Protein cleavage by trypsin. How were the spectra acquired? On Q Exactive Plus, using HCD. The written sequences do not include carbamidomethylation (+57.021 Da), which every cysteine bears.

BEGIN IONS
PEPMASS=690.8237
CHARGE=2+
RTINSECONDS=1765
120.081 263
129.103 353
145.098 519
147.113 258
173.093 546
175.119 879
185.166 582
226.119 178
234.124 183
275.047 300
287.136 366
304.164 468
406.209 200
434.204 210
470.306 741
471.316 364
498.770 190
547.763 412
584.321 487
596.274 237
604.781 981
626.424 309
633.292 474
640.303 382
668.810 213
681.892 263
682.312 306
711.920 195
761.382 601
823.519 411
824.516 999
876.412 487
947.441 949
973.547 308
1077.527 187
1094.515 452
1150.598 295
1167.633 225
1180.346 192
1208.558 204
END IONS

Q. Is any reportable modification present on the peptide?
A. No, none.

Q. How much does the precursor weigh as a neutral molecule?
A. Mass (neutral) 1379.633 Da, computed as (m/z − 1.00728) × 2.

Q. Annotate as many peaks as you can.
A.
604.781,y10++
947.441,y8
175.119,y1
761.382,y6
173.093,b2
145.098,a2
876.412,y7
633.292,y5
304.164,y2
1094.515,y9
547.763,y9++
640.303,y11++
287.136,b3
682.312,precursor-NH3++
120.081,imm. F
596.274,y10-NH3++
434.204,b4
1208.558,y10
406.209,a4

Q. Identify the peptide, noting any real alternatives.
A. TANFADKAEEER, probability 0.99

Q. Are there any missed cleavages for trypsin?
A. It contains 1, located after K7.

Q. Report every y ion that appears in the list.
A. y1, y2, y5, y6, y7, y8, y9, y10 and y11.

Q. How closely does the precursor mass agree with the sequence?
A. Compared with the calculated m/z (690.8231), the error amounts to +0.8 ppm.

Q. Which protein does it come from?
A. Serpin domain-containing protein (AXG93_4461s1320, A0A176WRI7), residues 125 to 136; the same sequence is also encoded elsewhere (other genes: 1).